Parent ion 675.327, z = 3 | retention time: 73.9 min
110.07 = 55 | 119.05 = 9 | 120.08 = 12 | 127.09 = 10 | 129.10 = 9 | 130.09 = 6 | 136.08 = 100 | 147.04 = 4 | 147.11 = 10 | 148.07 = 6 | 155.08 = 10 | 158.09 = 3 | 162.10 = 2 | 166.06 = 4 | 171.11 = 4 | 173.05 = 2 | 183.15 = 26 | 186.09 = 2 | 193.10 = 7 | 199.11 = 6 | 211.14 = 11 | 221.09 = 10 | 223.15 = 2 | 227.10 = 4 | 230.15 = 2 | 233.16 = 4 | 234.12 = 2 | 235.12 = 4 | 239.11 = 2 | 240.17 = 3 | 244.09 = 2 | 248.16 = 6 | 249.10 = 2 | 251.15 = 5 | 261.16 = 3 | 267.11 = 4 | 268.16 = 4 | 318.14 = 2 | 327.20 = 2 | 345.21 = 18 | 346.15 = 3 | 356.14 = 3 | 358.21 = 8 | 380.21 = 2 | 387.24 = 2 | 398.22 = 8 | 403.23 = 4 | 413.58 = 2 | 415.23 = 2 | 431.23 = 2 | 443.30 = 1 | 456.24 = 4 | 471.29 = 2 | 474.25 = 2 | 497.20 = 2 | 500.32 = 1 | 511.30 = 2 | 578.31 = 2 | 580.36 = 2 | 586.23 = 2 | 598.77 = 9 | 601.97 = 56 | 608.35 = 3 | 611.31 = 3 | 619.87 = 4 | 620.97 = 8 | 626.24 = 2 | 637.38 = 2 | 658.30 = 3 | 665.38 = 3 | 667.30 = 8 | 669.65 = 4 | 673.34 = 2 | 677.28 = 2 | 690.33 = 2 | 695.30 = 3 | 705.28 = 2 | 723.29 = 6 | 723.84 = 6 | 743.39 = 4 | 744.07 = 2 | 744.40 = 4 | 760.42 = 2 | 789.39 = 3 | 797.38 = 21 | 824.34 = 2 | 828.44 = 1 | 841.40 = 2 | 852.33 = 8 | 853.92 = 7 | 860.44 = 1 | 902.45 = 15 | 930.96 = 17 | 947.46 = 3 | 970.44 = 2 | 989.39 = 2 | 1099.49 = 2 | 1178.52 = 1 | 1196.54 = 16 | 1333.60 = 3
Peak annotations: 147.11 y1+, 248.16 y2+, 345.21 y3+, 474.25 y4+, 611.31 y5+, 841.40 y7+, 970.44 y8+, 1099.49 y9+, 1196.54 y10+, 598.77 y10++, 1333.60 y11+, 667.30 y11++, 723.84 y12++, 797.38 y13++, 853.92 y14++, 902.45 y15++, 601.97 y15+++, 930.96 y16++, 620.97 y16+++, 221.09 b2+, 318.14 b3+, 431.23 b4+, 828.44 b7+, 129.10 y1-H2O+, 130.09 y1-NH3+, 230.15 y2-H2O+, 327.20 y3-H2O+, 456.24 y4-H2O+, 1178.52 y10-H2O+, 658.30 y11-H2O++, 193.10 a2+, 403.23 a4+, 669.65 p-NH3+++, 127.09 int. GP-CO, 155.08 int. GP, 171.11 int. PT-CO, 183.15 int. PI-CO, 199.11 int. PT, 211.14 int. PI, 223.15 int. IH-CO, 227.10 int. PE, 233.16 int. IF-CO, 235.12 int. HP, 239.11 int. EH-CO, 249.10 int. EH-H2O, 251.15 int. IH, 261.16 int. IF, 267.11 int. EH, 268.16 int. GPI, 356.14 int. PEE, 358.21 int. PIF, 398.22 int. FIH, 415.23 int. GPIF, 471.29 int. PIFI, 497.20 int. ETEH, 511.30 int. IFIH, 586.23 int. PEETE, 608.35 int. PIFIH, 723.29 int. PEETEH, 110.07 imm. H, 120.08 imm. F, 136.08 imm. Y
Peptide candidates:
* YGPIFIHPEETEHEPTK, probability 0.99
Formula: C93H134N22O29
Intensity explained: 84%
Protein match: Protein polybromo-1 (PBRM1, Q86U86)
Position in protein: 1192-1208
Organism: Homo sapiens
Measured neutral mass: 2022.959 Da
Cleavage: one end was not made by the enzyme

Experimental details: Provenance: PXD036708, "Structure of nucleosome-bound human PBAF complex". The material is from Homo sapiens. Structural study of the recombinant 13-subunit human PBAF chromatin remodeling complex bound to an in vitro acetylated nucleosome in the ADP-BeF3 state. Cross-linking mass spectrometry of the PBAF-nucleosome complex supported cryo-EM model building; the three runs are repeat injections of one cross-linked sample. The sample: strain: Expi293F; material: purified recombinant PBAF complex bound to acetylated nucleosome; treatment: DSS cross-linking with ADP-BeF3. Enzyme used for proteolysis: trypsin. The fragmentation method was HCD, and the measurements were made on Q Exactive.